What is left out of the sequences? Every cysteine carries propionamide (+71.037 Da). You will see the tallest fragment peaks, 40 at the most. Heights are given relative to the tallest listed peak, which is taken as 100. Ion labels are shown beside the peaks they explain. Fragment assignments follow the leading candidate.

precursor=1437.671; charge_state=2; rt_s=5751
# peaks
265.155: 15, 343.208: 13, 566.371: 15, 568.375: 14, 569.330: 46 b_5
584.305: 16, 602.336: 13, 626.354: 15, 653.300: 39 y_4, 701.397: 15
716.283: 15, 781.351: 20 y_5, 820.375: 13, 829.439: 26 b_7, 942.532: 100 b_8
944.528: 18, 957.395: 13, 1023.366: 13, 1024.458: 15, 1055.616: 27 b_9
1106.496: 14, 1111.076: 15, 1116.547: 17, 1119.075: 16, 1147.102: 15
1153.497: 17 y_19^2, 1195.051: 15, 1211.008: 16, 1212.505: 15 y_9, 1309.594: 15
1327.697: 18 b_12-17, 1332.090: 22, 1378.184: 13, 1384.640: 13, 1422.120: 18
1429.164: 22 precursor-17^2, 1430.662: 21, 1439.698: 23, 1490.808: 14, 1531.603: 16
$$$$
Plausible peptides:
1. VIEINPYLLGTMSGCAADCQYWER: good, 90%
Modified residues: only the fixed ones
Chemical formula: C126H192N32O39S3
Calculated mass: 2873.3187 Da
From protein: Proteasome subunit beta type-8 (PSMB8, P28062)
Organism: Homo sapiens
Precursor neutral mass: 2873.327 Da

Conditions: organism=Homo sapiens. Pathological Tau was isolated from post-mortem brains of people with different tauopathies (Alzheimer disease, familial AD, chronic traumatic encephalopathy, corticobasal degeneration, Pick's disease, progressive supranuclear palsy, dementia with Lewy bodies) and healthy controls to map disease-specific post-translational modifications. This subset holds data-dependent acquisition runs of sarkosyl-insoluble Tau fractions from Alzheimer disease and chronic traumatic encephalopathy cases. Protease for the digest: trypsin. The experiment used timsTOF Pro as its mass spectrometer.